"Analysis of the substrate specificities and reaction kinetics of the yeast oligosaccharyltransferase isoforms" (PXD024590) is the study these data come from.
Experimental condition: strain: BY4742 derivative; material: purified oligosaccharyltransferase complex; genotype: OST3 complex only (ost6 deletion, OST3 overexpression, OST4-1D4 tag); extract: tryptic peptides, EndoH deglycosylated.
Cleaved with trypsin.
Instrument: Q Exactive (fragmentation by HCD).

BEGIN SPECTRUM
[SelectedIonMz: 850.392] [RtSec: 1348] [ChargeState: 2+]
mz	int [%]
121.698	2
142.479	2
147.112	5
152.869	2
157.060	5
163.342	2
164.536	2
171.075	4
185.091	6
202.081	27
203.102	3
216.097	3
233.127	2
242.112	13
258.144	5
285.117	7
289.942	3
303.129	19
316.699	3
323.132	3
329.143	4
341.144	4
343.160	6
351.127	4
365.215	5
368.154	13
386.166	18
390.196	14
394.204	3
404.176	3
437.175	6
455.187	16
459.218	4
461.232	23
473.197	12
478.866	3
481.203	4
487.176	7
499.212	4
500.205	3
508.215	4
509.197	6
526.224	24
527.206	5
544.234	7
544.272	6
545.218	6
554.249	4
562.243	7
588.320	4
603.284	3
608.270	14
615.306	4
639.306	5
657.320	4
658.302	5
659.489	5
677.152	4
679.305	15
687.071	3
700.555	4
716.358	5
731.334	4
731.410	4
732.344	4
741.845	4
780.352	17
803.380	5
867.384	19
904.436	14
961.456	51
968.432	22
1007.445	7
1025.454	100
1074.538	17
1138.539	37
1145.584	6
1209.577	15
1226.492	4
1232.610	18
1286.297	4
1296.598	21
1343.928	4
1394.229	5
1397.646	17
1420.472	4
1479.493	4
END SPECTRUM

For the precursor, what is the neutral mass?
By the relation M = (m/z − 1.00728) × 2, M is 1698.769 Da.

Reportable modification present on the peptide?
Yes. Mods: oxidation on M13.

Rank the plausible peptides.
SNTTSALGTSTAM(ox)ANEK [99%]

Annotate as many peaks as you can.
147.112 (y1); 390.196 (y3); 461.232 (y4); 608.270 (y5); 679.305 (y6); 780.352 (y7); 867.384 (y8); 968.432 (y9); 1025.454 (y10); 1138.539 (y11); 1209.577 (y12); 1296.598 (y13); 1397.646 (y14); 202.081 (b2); 303.129 (b3); 404.176 (b4); 562.243 (b6); 732.344 (b8); 258.144 (y2-H2O); 544.272 (y5-CH4SO); 615.306 (y6-CH4SO); 716.358 (y7-CH4SO); 803.380 (y8-CH4SO); 904.436 (y9-CH4SO); 961.456 (y10-CH4SO); 1007.445 (y10-H2O); 1074.538 (y11-CH4SO); 1232.610 (y13-CH4SO); 285.117 (b3-H2O); 386.166 (b4-H2O); 473.197 (b5-H2O); 544.234 (b6-H2O); 545.218 (b6-NH3); 657.320 (b7-H2O); 658.302 (b7-NH3); 185.091 (TT-H2O internal); 203.102 (TT internal); 216.097 (NT internal)

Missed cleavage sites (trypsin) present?
No missed cleavages.

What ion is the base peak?
The peak at m/z 1025.454 is the ion y10, which here means the last 10 residues (GTSTAMANEK), charge 1+.

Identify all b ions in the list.
b2, b3, b4, b6 and b8.

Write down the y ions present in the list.
y1, y3, y4, y5, y6, y7, y8, y9, y10, y11, y12, y13 and y14.